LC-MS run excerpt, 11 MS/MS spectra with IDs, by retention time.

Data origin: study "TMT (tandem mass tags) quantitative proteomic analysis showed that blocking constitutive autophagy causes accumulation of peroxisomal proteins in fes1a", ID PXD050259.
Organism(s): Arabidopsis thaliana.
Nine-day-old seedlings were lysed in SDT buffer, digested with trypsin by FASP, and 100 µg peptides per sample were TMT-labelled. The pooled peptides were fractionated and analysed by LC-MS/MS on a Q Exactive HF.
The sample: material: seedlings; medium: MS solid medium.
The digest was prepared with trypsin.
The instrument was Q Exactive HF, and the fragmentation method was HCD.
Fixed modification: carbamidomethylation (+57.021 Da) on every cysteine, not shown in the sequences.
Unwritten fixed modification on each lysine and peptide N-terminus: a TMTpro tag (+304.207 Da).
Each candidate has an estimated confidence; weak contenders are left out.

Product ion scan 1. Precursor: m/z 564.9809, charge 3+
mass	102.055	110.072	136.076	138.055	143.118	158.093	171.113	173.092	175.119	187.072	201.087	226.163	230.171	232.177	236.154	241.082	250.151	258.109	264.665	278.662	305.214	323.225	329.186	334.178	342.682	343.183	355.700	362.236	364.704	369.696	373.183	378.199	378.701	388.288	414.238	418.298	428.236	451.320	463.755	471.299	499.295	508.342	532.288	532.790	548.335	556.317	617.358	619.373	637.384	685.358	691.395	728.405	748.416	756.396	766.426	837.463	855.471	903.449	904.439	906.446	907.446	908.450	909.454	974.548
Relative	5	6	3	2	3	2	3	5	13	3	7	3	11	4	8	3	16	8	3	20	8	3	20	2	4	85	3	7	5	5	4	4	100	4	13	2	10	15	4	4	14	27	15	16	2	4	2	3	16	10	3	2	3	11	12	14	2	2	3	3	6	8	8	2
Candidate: GHGEAVAEEGK picked at isotope +1 [99%]
Modifications: only the fixed ones
Residues whose order the peaks leave open: none
Assigned peaks: {"378.701": "b5++", "343.183": "b4++", "508.342": "y2+", "278.662": "b3++", "250.151": "b2++", "637.384": "y3+", "451.320": "y1+", "837.463": "y5+", "499.295": "b2+", "766.426": "y4+", "756.396": "b5+", "428.236": "b6++", "685.358": "b4+", "305.214": "intact tag", "258.109": "internal GEA", "362.236": "b1+", "201.087": "internal EA", "110.072": "imm H", "369.696": "b5-H2O++", "102.055": "imm E", "173.092": "internal EA-CO", "463.755": "b7++", "556.317": "b3+", "471.299": "a2+", "748.416": "y4-H2O+", "143.118": "internal AV-CO", "226.163": "y1++", "619.373": "y3-H2O+", "171.113": "internal AV", "187.072": "internal GE", "855.471": "b6+", "728.405": "a5+", "334.178": "b4-H2O++"}

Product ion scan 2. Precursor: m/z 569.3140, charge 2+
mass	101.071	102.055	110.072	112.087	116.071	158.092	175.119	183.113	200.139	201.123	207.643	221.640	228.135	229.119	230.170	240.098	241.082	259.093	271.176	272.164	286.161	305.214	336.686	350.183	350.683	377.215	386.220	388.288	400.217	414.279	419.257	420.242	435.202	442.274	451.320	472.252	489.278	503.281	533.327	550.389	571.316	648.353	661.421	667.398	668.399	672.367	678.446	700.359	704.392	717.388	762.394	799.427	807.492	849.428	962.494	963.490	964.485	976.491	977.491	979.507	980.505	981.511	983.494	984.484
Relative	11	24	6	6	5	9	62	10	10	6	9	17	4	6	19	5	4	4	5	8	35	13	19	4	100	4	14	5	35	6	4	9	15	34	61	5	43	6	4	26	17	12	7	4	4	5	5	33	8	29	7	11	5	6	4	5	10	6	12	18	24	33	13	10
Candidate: DLDNSIR picked at isotope +1 [99%]
Modifications: only the fixed ones
Residues whose order the peaks leave open: none
Assigned peaks: {"350.683": "y6-NH3++", "175.119": "y1+", "489.278": "y4+", "700.359": "y6-NH3+", "717.388": "y6+", "305.214": "intact tag", "648.353": "b3+", "420.242": "b1+", "158.092": "y1-NH3+", "762.394": "b4+", "849.428": "b5+", "112.087": "imm R-NH3", "472.252": "y4-NH3+", "271.176": "y2-NH3+", "533.327": "b2+"}

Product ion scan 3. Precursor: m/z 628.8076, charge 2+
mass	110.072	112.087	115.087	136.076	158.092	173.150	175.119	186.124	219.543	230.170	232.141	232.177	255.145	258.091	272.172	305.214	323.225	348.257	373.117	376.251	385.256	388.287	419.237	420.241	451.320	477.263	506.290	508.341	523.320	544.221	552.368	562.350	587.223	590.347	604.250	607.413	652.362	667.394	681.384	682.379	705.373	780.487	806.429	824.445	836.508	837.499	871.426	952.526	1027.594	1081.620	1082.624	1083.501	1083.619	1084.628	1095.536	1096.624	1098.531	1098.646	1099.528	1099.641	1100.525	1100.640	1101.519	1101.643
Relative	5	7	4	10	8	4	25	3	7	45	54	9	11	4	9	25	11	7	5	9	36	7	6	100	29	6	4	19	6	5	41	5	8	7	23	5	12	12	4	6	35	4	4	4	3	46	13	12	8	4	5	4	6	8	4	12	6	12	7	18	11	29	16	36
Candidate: AFEPCDGR picked at isotope +1 [98%]
Modifications: only the fixed ones
Residues whose order the peaks leave open: P4-D6
Assigned peaks: {"232.141": "y2+", "305.214": "intact tag", "175.119": "y1+", "604.250": "y5+", "652.362": "b3+", "376.251": "b1+", "587.223": "y5-NH3+", "158.092": "y1-NH3+", "348.257": "a1+", "112.087": "imm R-NH3", "523.320": "b2+"}

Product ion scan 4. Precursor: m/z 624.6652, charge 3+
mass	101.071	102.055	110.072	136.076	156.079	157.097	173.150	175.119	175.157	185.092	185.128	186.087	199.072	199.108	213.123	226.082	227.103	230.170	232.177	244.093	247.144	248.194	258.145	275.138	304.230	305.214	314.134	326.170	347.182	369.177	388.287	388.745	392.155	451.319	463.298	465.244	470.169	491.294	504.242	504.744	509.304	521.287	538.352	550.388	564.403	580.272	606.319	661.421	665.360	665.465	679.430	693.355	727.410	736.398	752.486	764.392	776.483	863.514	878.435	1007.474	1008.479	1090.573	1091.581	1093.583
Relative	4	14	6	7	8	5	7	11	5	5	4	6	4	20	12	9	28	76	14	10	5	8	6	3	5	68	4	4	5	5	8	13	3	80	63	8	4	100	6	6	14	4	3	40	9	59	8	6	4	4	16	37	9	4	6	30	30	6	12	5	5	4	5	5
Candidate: CDLANESPEVK picked at isotope +2 [90%]
Modifications: only the fixed ones
Residues whose order the peaks leave open: none
Assigned peaks: {"451.319": "y1+", "305.214": "intact tag", "580.272": "b2+", "550.388": "y2+", "693.355": "b3+", "776.483": "y4+", "764.392": "b4+", "679.430": "y3+", "102.055": "imm E", "388.745": "y4++", "878.435": "b5+", "465.244": "b1+", "661.421": "y3-H2O+", "863.514": "y5+", "1008.479": "b6+ M+1", "1007.474": "b6+", "736.398": "a4+", "314.134": "internal ESP", "326.170": "internal PEV", "665.360": "a3+"}

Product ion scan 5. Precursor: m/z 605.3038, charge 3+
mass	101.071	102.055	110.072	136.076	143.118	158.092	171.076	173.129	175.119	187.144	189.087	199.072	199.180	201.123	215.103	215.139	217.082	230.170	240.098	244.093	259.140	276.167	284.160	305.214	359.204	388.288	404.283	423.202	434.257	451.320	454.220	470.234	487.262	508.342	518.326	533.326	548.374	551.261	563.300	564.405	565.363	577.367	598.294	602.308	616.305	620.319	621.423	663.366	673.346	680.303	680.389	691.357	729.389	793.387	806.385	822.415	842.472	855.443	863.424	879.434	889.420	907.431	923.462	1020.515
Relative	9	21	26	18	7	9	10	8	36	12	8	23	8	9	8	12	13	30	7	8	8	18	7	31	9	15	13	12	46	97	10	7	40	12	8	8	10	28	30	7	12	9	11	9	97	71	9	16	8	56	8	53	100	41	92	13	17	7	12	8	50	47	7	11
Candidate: EEGADTLIEQM[Oxidation]TR picked at isotope +1 [99%]
Modifications: oxidation on M11
Residues whose order the peaks leave open: none
Assigned peaks: {"729.389": "y6-CH4SO+", "616.305": "y5-CH4SO+", "806.385": "b5+", "620.319": "b3+", "680.303": "y5+", "691.357": "b4+", "889.420": "b6-H2O+", "907.431": "b6+", "434.257": "b1+", "793.387": "y6+", "487.262": "y4-CH4SO+", "175.119": "y1+", "305.214": "intact tag", "563.300": "b2+", "551.261": "y4+", "199.072": "internal DT-H2O", "102.055": "imm E", "276.167": "y2+", "842.472": "y7-CH4SO+", "663.366": "a4+", "217.082": "internal DT", "215.139": "internal TL", "187.144": "internal TL-CO", "423.202": "y3+", "1020.515": "b7+", "101.071": "imm Q", "602.308": "b3-H2O+", "158.092": "y1-NH3+", "359.204": "y3-CH4SO+", "259.140": "y2-NH3+", "244.093": "internal GAD", "189.087": "internal DT-CO", "879.434": "a6+", "673.346": "b4-H2O+"}

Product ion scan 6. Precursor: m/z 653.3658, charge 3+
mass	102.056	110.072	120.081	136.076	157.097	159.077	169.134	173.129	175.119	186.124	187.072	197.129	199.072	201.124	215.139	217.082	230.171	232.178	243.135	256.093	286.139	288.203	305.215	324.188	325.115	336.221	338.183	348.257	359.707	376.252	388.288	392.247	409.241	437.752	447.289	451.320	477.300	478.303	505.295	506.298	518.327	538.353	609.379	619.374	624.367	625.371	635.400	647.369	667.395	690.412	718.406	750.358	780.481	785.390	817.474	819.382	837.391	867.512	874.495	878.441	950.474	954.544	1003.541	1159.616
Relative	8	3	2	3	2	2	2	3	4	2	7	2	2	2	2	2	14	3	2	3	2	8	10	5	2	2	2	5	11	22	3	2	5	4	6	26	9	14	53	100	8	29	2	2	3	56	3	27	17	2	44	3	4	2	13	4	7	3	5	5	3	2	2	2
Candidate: AAAEAVGESSLESK picked at isotope +1 [99%]
Modifications: only the fixed ones
Residues whose order the peaks leave open: none
Assigned peaks: {"718.406": "b5+", "538.353": "y2+", "647.369": "b4+", "451.320": "y1+", "376.252": "b1+", "667.395": "y3+", "817.474": "b6+", "305.215": "intact tag", "518.327": "b3+", "102.056": "imm E", "447.289": "b2+", "874.495": "b7+", "348.257": "a1+", "780.481": "y4+", "867.512": "y5+", "1003.541": "b8+", "286.139": "internal VGE", "690.412": "a5+", "954.544": "y6+", "619.374": "a4+"}

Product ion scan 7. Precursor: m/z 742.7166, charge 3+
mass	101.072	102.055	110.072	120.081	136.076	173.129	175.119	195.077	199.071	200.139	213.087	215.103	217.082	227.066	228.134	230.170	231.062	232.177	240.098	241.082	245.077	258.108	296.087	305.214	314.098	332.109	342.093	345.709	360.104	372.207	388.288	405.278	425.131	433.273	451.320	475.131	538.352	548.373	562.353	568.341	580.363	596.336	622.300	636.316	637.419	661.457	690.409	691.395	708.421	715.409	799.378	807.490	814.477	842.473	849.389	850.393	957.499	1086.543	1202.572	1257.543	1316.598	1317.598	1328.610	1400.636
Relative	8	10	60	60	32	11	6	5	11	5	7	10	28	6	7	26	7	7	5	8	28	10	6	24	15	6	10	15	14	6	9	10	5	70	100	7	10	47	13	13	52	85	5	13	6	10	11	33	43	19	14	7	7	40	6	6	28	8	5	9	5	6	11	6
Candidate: QYFVDEDDTVQEK picked at isotope +2 [99%]
Modifications: only the fixed ones
Residues whose order the peaks leave open: F3-V4
Assigned peaks: {"451.320": "y1+", "596.336": "b2+", "433.273": "b1+", "120.081": "imm F", "580.363": "y2+", "708.421": "y3+", "842.473": "b4+", "691.395": "y3-NH3+", "136.076": "imm Y", "245.077": "internal DE", "957.499": "b5+", "217.082": "internal DT", "305.214": "intact tag", "715.409": "a3+", "345.709": "y3-H2O++", "314.098": "internal DDT-H2O", "360.104": "internal DED", "568.341": "a2+", "562.353": "y2-H2O+", "199.071": "internal DT-H2O", "690.409": "y3-H2O+", "215.103": "internal VD", "102.055": "imm E", "405.278": "a1+", "342.093": "internal DED-H2O", "258.108": "internal QE", "1086.543": "b6+", "101.072": "imm Q", "475.131": "internal DEDD", "814.477": "a4+", "807.490": "y4+", "228.134": "internal VQ", "231.062": "internal DD", "227.066": "internal DE-H2O", "1317.598": "b8+ M+1", "332.109": "internal DDT", "1316.598": "b8+", "240.098": "internal QE-H2O", "200.139": "internal VQ-CO"}

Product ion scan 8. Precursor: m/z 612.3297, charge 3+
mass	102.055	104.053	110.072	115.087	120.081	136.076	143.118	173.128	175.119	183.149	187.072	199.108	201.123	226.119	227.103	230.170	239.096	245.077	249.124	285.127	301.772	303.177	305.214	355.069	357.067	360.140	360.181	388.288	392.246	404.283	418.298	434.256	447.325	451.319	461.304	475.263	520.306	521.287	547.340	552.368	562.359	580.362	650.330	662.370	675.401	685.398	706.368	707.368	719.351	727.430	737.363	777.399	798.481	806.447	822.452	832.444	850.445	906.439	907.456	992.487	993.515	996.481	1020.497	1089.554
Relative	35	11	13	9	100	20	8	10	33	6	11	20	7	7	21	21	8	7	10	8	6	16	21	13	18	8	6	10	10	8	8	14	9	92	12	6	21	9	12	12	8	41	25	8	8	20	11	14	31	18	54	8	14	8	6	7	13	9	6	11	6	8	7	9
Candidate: SEESIEGAFEK picked at isotope +1 [99%]
Modifications: only the fixed ones
Residues whose order the peaks leave open: E6-A8
Assigned peaks: {"120.081": "imm F", "451.319": "y1+", "737.363": "b4+", "580.362": "y2+", "102.055": "imm E", "719.351": "b4-H2O+", "650.330": "b3+", "305.214": "intact tag", "727.430": "y3+", "850.445": "b5+", "187.072": "internal EG", "173.128": "internal SI-CO", "392.246": "b1+", "521.287": "b2+", "832.444": "b5-H2O+", "201.123": "internal SI", "822.452": "a5+"}

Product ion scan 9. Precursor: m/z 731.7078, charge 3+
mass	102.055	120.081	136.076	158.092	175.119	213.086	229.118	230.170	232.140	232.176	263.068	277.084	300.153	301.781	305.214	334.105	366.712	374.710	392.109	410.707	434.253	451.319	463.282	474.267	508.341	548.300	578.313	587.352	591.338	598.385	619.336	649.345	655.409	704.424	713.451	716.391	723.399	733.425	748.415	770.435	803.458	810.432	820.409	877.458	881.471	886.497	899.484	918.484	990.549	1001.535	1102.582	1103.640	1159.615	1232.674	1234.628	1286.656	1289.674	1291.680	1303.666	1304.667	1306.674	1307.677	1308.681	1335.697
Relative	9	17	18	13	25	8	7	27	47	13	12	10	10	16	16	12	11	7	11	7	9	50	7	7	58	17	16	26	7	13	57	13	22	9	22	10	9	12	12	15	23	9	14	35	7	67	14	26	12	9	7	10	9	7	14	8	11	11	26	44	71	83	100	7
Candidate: ENAIADM[Oxidation]EVEDFGK picked at isotope +1 [99%]
Modifications: oxidation on M7
Residues whose order the peaks leave open: I4-A5, M7-V9
Assigned peaks: {"508.341": "y2+", "619.336": "b3+", "451.319": "y1+", "918.484": "b6+", "803.458": "b5+", "655.409": "y3+", "120.081": "imm F", "548.300": "b2+", "305.214": "intact tag", "770.435": "y4+", "899.484": "y5+", "334.105": "internal ADM[Oxidation]", "392.109": "internal DM[Oxidation]E", "300.153": "internal IAD", "102.055": "imm E", "434.253": "b1+", "591.338": "a3+", "881.471": "y5-H2O+"}

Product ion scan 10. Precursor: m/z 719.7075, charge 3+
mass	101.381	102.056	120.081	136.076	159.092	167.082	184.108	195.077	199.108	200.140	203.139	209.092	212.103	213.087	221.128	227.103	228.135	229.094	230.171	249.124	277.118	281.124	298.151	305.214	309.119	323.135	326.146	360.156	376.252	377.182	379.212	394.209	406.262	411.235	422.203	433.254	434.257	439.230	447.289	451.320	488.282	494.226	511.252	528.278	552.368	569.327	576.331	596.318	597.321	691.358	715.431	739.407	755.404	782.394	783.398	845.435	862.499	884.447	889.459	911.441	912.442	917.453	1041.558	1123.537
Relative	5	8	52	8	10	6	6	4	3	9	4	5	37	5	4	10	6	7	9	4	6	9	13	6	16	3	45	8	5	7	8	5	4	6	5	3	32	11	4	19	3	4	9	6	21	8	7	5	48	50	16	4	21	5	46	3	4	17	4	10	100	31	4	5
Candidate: AAEDPEFETFYTK picked at isotope +1 [99%]
Modifications: only the fixed ones
Residues whose order the peaks leave open: P5-E6, F7-T9
Assigned peaks: {"120.081": "imm F", "691.358": "b4+", "917.453": "b6+", "552.368": "y2+", "451.320": "y1+", "715.431": "y3+", "136.076": "imm Y", "102.056": "imm E", "576.331": "b3+", "305.214": "intact tag", "376.252": "b1+", "447.289": "b2+", "889.459": "a6+", "862.499": "y4+"}

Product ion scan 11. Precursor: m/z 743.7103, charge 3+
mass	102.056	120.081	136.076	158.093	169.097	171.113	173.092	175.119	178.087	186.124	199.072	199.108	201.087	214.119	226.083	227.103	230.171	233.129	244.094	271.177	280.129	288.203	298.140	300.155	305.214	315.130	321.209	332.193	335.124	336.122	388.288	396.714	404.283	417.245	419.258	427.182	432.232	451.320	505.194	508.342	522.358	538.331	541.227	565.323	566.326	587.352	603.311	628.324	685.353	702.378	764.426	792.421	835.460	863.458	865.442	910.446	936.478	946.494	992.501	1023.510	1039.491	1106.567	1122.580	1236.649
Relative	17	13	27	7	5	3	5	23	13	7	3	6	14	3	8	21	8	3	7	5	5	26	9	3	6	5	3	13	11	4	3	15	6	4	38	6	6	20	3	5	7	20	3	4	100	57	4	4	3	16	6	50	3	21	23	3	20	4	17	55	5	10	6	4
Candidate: NFPEAENVSAYDGLELR picked at isotope +1 [99%]
Modifications: only the fixed ones
Residues whose order the peaks leave open: P3-E4, G13-L14
Assigned peaks: {"566.326": "b2+", "587.352": "y5+", "1023.510": "y9+", "792.421": "b4+", "419.258": "b1+", "136.076": "imm Y", "288.203": "y2+", "865.442": "y7+", "175.119": "y1+", "863.458": "b5+", "227.103": "internal PE", "936.478": "y8+", "538.331": "a2+", "992.501": "b6+", "102.056": "imm E", "702.378": "y6+", "201.087": "internal EA", "120.081": "imm F", "298.140": "internal PEA", "226.083": "internal EN-H2O", "186.124": "internal NV-CO", "158.093": "y1-NH3+", "244.094": "internal EN", "305.214": "intact tag", "199.108": "internal PE-CO", "764.426": "a4+", "1122.580": "y10+", "427.182": "internal PEAE", "271.177": "y2-NH3+", "315.130": "internal AEN", "280.129": "internal PEA-H2O", "173.092": "internal EA-CO", "417.245": "y3+", "336.122": "internal YDG", "835.460": "a5+", "300.155": "internal GLE", "171.113": "internal GL", "685.353": "y6-NH3+", "214.119": "internal NV", "541.227": "internal PEAEN"}